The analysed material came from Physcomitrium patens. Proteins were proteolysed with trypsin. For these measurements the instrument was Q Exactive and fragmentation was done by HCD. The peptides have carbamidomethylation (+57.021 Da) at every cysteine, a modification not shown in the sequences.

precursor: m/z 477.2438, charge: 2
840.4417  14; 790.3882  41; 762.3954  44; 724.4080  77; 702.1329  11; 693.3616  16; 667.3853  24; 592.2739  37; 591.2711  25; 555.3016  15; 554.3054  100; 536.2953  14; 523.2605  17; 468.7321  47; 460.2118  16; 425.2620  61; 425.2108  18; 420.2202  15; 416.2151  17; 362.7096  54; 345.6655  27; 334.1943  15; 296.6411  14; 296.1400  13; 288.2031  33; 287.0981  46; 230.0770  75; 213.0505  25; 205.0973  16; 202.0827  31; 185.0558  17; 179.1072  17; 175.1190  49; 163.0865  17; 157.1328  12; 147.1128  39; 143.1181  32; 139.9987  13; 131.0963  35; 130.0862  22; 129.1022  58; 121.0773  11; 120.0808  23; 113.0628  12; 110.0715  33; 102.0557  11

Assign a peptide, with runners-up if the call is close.
NDGIEHLR
Certainty: 99%

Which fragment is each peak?
m/z 175.1190: y1
m/z 288.2031: y2
m/z 425.2620: y3
m/z 554.3054: y4
m/z 667.3853: y5
m/z 334.1943: y5²⁺
m/z 724.4080: y6
m/z 362.7096: y6²⁺
m/z 420.2202: y7²⁺
m/z 230.0770: b2
m/z 287.0981: b3
m/z 536.2953: y4-H2O
m/z 213.0505: b2-NH3
m/z 202.0827: a2
m/z 468.7321: precursor-NH3²⁺
m/z 102.0557: imm(E)
m/z 110.0715: imm(H)

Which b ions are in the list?
b2 and b3.

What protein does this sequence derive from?
Plectin/eS10 N-terminal domain-containing protein (LOC112276686, A9RNA9), residues 70 to 77 (other genes whose proteins hold it: 5).

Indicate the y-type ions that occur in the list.
y1, y2, y3, y4, y5, y6 and y7.

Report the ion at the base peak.
The peak at m/z 554.3054 belongs to y4, i.e. the last 4 residues (EHLR), charge 1+.